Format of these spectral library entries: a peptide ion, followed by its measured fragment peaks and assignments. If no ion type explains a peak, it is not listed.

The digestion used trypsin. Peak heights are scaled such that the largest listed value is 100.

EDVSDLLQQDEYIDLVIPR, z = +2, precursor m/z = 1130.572
201.123 (5) [int DL-28]
229.119 (9) [int DL]
242.149 (9) [int LQ]
245.078 (21) [b2]
272.172 (85) [y2]
302.137 (7) [int DVS]
316.151 (17) [a3]
326.138 (19) [b3-18]
344.149 (12) [b3]
385.256 (65) [y3]
413.167 (7) [b4-18]
417.161 (7) [int DVSD]
528.202 (24) [b5-18]
546.209 (24) [b5]
597.407 (49) [y5]
631.295 (16) [a6]
641.282 (23) [b6-18]
659.292 (33) [b6]
712.439 (43) [y6]
754.361 (13) [b7-18]
772.372 (17) [b7]
825.523 (26) [y7]
900.433 (9) [b8]
988.590 (35) [y8]
1010.481 (5) [b9-18]
1028.501 (5) [b9]
1117.624 (39) [y9]
1214.639 (5) [y10-18]
1232.652 (74) [y10]
1342.694 (29) [y11-18]
1360.711 (87) [y11]
1470.750 (54) [y12-18]
1488.769 (100) [y12]
1601.852 (59) [y13]
Confidence: 0.99

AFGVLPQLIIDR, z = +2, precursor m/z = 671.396
120.081 (17) [immonium F]
175.119 (11) [y1]
191.118 (14) [a2]
219.113 (11) [b2]
226.120 (4) [int PQ]
276.136 (21) [b3]
290.145 (2) [y2]
304.166 (3) [int FGV]
339.202 (3) [int LPQ]
347.206 (15) [a4]
375.203 (9) [b4]
403.231 (4) [y3]
629.398 (5) [y5]
837.487 (2) [y7-17]
854.510 (100) [y7]
967.594 (38) [y8]
1066.663 (3) [y9]
1123.683 (22) [y10]
Confidence: 0.99